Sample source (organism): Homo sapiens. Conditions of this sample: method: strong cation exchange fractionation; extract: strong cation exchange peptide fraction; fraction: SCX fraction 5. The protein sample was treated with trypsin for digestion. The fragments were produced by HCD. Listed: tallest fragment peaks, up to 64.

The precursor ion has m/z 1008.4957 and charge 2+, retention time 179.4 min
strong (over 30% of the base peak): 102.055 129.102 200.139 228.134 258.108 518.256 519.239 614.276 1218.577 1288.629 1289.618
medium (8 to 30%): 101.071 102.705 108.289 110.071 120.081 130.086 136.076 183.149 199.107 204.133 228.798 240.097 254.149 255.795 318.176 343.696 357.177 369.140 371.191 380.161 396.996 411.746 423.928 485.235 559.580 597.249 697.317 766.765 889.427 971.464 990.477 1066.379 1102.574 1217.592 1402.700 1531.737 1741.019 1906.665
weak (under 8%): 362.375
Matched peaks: 101.071: Q immonium, 102.055: E immonium, 129.102: y1-H2O+, 130.086: y1-NH3+, 200.139: a2+, 204.133: y2+, 228.134: b2+, 240.097: internal EQ-H2O, 258.108: internal EQ, 318.176: y3+, 357.177: b3+, 371.191: internal LEQ, 485.235: b4+, 518.256: y5+, 597.249: b5-NH3+, 614.276: b5+, 889.427: y8+, 990.477: y9+, 1218.577: y11+, 1289.618: y12+, 1402.700: y13+, 1531.737: y14+
Best match: NLEQEIADLTEQ[Deamidated]IAENGK, tentative, 50%; alternatively NLEQEIADLTEQIAEN[Deamidated]GK, tentative, 50%
Species: Homo sapiens